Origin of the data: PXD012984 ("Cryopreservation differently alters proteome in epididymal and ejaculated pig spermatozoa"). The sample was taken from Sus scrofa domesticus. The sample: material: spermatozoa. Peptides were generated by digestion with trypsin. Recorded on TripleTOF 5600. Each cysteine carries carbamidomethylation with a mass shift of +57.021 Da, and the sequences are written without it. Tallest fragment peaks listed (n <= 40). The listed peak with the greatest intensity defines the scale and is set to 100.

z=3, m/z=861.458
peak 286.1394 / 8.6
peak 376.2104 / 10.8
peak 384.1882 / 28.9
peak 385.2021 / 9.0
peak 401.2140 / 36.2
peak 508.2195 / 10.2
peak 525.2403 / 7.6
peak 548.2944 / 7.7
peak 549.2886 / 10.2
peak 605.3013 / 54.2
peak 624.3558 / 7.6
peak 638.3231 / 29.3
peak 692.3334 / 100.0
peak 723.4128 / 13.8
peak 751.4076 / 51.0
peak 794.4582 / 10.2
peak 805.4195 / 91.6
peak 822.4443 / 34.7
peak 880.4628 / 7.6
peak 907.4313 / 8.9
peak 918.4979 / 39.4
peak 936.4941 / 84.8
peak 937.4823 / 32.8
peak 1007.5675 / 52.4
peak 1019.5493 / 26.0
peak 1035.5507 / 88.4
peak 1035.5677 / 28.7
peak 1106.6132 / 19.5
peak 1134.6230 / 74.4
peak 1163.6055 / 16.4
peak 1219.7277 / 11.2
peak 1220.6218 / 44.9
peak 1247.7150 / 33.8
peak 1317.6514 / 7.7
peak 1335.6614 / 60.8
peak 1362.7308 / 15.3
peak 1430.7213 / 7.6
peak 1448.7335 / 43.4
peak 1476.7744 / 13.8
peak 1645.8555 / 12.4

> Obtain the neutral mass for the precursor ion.
2581.352 Da = 3 × (m/z − 1.00728).

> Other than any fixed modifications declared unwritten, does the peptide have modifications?
Yes. The peptide carries the following: cyclisation to pyroglutamate on the N-terminus.

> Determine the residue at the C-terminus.
Arginine, symbol R.

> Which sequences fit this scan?
  [Gln->pyro-Glu]-QREQLLANVVLDGGSTLLSGFPER (very strong, 99%)

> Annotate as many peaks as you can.
int(LDG) (286.1394); b(6) 2+ (376.2104); y(3)-NH3 (384.1882); y(3) (401.2140); b(4)-NH3 (508.2195); b(4) (525.2403); y(5) (605.3013); b(11) 2+ (624.3558); b(5) (638.3231); y(6) (692.3334); a(6) (723.4128); b(6) (751.4076); y(7) (805.4195); b(7) (822.4443); b(17)-H2O 2+ (880.4628); y(8) (918.4979); b(8) (936.4941); y(9) (1019.5493); b(9) (1035.5507); b(10) (1134.6230); y(11) (1163.6055); y(12) (1220.6218); b(11) (1247.7150); y(13)-H2O (1317.6514); y(13) (1335.6614); b(12) (1362.7308); y(14)-H2O (1430.7213); y(14) (1448.7335); b(14) (1476.7744)

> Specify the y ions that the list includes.
y3, y5, y6, y7, y8, y9, y11, y12, y13 and y14.

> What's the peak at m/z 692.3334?
Identity of m/z 692.3334: y(6) - the last 6 residues (SGFPER), charge 1+.

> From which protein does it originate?
Actin-like protein 7B (A0A4X1SP70), residues 330 to 353 (not unique: other genes encoding it, 1).